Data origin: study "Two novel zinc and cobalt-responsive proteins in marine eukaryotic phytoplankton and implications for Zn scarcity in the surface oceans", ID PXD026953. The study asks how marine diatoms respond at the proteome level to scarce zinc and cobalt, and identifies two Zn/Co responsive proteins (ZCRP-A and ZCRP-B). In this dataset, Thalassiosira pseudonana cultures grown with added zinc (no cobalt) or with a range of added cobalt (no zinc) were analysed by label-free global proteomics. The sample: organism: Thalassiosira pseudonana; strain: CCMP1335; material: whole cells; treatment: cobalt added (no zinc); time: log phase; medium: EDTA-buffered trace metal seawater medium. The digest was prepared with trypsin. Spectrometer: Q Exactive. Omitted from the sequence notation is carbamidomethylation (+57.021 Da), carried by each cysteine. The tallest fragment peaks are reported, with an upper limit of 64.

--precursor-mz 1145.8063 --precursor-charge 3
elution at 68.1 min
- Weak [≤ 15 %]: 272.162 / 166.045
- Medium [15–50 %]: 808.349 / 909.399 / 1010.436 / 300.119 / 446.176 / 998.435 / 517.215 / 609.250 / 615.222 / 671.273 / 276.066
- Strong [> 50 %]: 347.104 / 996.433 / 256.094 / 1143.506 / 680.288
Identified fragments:
609.250: y5
680.288: y6 +A
808.349: y8 +GA
909.399: y9 +T
996.433: y10 +S
1143.506: y11 +F
276.066: b2 +DC
347.104: b3 +A
446.176: b4 +V
517.215: b5 +A
272.162: y3-NH3
671.273: b7-H2O
300.119: internal PSD
615.222: internal PECGGN
Interpretation: DCAVATANPECGGNPSDLSTQM[+15.9949]FSTGAACCAAK, probability 0.90
Molecular formula: C135H215N41O54S5; Calculated monoisotopic mass: 3434.3942 Da; Precursor error: +0.8 ppm; Matched intensity: 80%; Neutral mass: 3434.397 Da; Residues whose order the peaks leave open: D1-C2, T6-M22, G26-A27, C29-K33